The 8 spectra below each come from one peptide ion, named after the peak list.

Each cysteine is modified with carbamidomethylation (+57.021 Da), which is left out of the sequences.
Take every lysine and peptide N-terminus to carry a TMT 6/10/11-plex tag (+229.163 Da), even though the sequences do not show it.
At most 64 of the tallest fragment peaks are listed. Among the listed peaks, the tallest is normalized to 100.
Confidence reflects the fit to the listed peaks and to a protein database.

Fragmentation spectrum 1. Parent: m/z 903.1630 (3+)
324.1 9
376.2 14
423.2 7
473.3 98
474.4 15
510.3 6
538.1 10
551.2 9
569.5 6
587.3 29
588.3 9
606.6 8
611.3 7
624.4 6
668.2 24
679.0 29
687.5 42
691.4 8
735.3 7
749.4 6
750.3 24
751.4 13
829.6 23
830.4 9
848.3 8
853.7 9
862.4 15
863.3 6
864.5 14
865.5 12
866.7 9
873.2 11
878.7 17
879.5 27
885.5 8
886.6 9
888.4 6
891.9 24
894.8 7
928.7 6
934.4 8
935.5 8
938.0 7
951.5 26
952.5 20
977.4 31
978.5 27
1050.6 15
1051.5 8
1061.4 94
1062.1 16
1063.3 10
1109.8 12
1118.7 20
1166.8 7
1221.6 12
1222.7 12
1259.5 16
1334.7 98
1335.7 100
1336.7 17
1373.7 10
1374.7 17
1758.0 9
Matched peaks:
376.2 → y1
473.3 → y2
474.4 → y2 13C
569.5 → y3-H2O
587.3 → y3
588.3 → y3 13C
611.3 → b9++
668.2 → b10++
687.5 → y10++
749.4 → b5
750.3 → y4
751.4 → y4 13C
829.6 → b13++
862.4 → b6
863.3 → b6 13C
864.5 → y5
879.5 → b14++
934.4 → y6-NH3
951.5 → y6
952.5 → y6 13C
977.4 → b7
1050.6 → y7
1051.5 → y7 13C
1061.4 → b17++
1221.6 → b9
1222.7 → b9 13C
1334.7 → b10
1335.7 → b10 13C
1373.7 → y10
Candidate: EGFDALDPFIPILVSNYNPK, 99%
Precursor mass error: -0.1 ppm
Bond coverage: 12 of 19
Observed mass: 2706.467 Da
Residues the ladder does not order: E1-A5, P8-F9, P11-L13

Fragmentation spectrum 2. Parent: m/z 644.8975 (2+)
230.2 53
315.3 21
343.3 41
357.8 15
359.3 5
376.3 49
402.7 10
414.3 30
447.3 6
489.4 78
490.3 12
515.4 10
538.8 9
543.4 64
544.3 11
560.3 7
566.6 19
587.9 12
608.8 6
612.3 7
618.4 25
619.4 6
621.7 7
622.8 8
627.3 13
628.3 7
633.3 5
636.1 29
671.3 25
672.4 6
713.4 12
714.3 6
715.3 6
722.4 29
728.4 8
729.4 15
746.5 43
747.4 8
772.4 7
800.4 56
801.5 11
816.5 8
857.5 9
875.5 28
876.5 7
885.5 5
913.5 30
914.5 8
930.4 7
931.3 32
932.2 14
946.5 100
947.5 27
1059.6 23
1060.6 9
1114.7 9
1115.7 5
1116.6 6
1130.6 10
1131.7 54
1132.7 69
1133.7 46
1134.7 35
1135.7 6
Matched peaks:
315.3 → a1
343.3 → b1
359.3 → y1-NH3
376.3 → y1
414.3 → b2
489.4 → y2
490.3 → y2 13C
515.4 → a3
543.4 → b3
544.3 → b3 13C
618.4 → y3
619.4 → y3 13C
636.1 → parent-H2O++
671.3 → b4
672.4 → b4 13C
729.4 → y4-NH3
746.5 → y4
747.4 → y4 13C
772.4 → a5
800.4 → b5
801.5 → b5 13C
857.5 → y5-H2O
875.5 → y5
876.5 → y5 13C
885.5 → a6
913.5 → b6
914.5 → b6 13C
946.5 → y6
947.5 → y6 13C
Candidate: IAEQELK, 99%
Precursor mass error: +0.0 ppm
Bond coverage: 6 of 6
Observed mass: 1287.780 Da
Residues the ladder does not order: none

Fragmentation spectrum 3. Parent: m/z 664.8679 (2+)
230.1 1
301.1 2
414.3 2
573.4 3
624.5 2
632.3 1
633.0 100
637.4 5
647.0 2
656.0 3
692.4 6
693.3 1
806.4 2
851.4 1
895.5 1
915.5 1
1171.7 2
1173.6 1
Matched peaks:
637.4 → y3
656.0 → parent-H2O++
692.4 → b4
693.3 → b4 13C
806.4 → b5
Candidate: TFVDNM[Oxidation]K, 90%
Precursor mass error: +0.1 ppm
Bond coverage: 2 of 6
Observed mass: 1327.721 Da
Residues the ladder does not order: T1-D4, M6-K7

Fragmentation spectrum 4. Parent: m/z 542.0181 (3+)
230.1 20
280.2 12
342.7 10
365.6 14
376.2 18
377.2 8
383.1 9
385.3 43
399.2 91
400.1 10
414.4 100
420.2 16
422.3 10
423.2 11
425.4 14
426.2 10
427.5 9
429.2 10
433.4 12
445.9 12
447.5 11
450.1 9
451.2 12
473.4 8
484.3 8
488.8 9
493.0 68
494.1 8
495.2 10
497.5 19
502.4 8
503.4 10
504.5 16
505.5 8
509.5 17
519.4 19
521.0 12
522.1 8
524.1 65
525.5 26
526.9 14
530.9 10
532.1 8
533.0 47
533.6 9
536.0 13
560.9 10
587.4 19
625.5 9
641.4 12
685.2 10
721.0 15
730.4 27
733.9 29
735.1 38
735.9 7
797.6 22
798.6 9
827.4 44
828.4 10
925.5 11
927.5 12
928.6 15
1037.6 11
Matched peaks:
342.7 → b2++
365.6 → y4++
376.2 → y1
399.2 → b3++
414.4 → y5++
504.5 → y2
519.4 → y7++
560.9 → b6++
587.4 → b1
730.4 → y4
797.6 → b3
798.6 → b3 13C
827.4 → y5
828.4 → y5 13C
1037.6 → y7
Candidate: KPLPPEQK, 99%
Precursor mass error: -0.2 ppm
Bond coverage: 6 of 7
Observed mass: 1623.032 Da
Residues the ladder does not order: P5-E6

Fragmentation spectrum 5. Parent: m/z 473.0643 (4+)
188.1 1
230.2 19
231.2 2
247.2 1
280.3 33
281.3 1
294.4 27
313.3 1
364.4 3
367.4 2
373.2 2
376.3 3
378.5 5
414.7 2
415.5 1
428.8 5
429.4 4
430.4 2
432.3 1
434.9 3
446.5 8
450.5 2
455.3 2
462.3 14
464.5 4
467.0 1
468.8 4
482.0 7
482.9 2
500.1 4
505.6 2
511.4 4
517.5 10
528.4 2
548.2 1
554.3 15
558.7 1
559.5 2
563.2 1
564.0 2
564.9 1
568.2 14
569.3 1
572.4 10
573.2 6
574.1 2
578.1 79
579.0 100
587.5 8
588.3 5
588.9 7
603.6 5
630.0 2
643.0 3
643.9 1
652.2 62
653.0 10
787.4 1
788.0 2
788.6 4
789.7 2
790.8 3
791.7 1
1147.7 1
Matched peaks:
294.4 → b1++
376.3 → y1
378.5 → b3++
428.8 → b4++
446.5 → y4++
464.5 → b5++
468.8 → parent-H2O++++
482.0 → y5++
500.1 → b6++
517.5 → y6++
568.2 → y7++
579.0 → b8++
587.5 → b1
603.6 → y8++
643.0 → y9-H2O++
652.2 → y9++
Candidate: KPATAAGTKK, 99%
Precursor mass error: -0.0 ppm
Bond coverage: 8 of 9
Observed mass: 1888.228 Da
Residues the ladder does not order: G7-T8

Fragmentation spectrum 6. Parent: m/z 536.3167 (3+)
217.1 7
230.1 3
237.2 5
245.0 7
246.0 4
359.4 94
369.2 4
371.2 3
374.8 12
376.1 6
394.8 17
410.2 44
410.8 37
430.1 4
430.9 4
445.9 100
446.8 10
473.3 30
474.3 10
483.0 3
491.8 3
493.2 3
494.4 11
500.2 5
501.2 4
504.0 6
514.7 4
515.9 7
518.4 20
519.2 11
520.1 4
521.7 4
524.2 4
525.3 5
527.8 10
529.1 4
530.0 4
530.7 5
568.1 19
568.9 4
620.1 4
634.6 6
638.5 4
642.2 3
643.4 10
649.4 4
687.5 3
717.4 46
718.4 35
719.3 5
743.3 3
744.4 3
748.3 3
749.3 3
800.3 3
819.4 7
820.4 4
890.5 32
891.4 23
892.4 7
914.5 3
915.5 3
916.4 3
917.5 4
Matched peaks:
359.4 → y4++
374.8 → b5++
376.1 → y1
394.8 → y5++
410.2 → b6++
445.9 → b7++
473.3 → y2
474.3 → y2 13C
494.4 → b8++
568.1 → b9++
649.4 → b4
717.4 → y4
748.3 → b5
819.4 → b6
820.4 → b6 13C
890.5 → b7
891.4 → b7 13C
Candidate: AYQGVAAPFPK, 99%
Precursor mass error: -0.1 ppm
Bond coverage: 7 of 10
Observed mass: 1605.928 Da
Residues the ladder does not order: A1-G4

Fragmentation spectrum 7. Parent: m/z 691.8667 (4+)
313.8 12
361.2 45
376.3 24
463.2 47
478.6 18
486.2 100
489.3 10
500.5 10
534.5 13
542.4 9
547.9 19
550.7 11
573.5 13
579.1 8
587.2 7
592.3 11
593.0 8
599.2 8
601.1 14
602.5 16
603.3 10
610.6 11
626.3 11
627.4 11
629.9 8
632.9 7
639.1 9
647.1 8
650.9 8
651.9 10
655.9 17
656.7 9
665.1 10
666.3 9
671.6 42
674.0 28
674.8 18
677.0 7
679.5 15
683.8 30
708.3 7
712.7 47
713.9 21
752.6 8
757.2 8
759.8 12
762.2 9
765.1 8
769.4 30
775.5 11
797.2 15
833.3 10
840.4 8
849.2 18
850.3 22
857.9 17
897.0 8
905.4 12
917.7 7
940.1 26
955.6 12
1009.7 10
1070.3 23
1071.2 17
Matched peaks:
376.3 → y1
463.2 → y2
626.3 → y3
647.1 → b9-H2O++
655.9 → b9++
671.6 → y9++
712.7 → b10++
757.2 → b4
849.2 → y12++
905.4 → y13++
955.6 → b6
1070.3 → b16++
Candidate: SYYNVVLQNILETENEYSK, 90%
Precursor mass error: +0.2 ppm
Bond coverage: 8 of 18
Observed mass: 2763.438 Da
Residues the ladder does not order: S1-N4, Q8-N9, L11-E16

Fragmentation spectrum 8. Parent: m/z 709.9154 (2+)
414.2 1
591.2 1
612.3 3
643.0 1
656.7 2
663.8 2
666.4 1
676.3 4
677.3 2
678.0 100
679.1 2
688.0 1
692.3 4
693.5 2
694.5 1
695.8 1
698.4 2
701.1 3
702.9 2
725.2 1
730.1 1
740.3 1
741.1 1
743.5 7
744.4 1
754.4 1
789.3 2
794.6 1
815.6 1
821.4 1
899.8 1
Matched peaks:
612.3 → y5-H2O
676.3 → b4
677.3 → b4 13C
701.1 → parent-H2O++
743.5 → y6
744.4 → y6 13C
Candidate: ALM[Oxidation]DLLQLTR, 90%
Precursor mass error: -0.2 ppm
Bond coverage: 1 of 9
Observed mass: 1417.816 Da
Residues the ladder does not order: A1-D4, L5-R10

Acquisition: Sample origin: Homo sapiens. Protein cleavage by trypsin. Spectra from Orbitrap Fusion Lumos, fragmentation method CID. MS2 resolution: low (0.5 m/z tolerance).